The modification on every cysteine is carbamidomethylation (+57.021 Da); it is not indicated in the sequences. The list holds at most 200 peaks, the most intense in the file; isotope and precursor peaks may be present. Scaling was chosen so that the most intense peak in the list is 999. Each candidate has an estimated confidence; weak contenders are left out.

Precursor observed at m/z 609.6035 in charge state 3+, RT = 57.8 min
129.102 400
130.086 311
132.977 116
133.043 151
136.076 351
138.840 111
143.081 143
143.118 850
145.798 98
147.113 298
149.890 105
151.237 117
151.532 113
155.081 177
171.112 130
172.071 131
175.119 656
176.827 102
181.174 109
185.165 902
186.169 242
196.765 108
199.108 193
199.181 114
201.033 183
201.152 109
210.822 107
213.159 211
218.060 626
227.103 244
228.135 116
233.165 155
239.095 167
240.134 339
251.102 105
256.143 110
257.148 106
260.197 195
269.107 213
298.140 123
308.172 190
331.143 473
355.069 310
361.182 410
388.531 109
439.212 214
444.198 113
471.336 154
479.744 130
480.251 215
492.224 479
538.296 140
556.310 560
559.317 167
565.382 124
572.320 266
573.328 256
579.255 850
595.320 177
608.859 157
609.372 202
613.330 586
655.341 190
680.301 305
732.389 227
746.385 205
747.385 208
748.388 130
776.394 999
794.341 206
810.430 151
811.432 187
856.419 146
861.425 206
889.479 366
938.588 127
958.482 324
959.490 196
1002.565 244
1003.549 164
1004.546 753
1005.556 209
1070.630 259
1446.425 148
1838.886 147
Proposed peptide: GIGIHMYTCNTSMADR
Match probability: 99%
Mass error: -1.3 ppm | Share of listed intensity explained: 23% | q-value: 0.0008 | Protein's organism: Dicentrarchus labrax | Measured neutral mass: 1825.789 Da
Marked peaks: y1 = 175.12; y3 = 361.18; y4 = 492.22; y5 = 579.26; y6 = 680.30; y7 = 794.34; b2 = 171.11; b3 = 228.14; a2 = 143.12; GIH internal = 308.17; GIHM internal = 439.21; Imm-C(cam) = 133.04; Imm-Y = 136.08

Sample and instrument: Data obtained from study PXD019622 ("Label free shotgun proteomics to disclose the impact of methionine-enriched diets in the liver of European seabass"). Sample from Dicentrarchus labrax. Recorded for this sample: material: liver; time: 85 days of feeding. Digestion was done with trypsin. Data acquired on Q Exactive.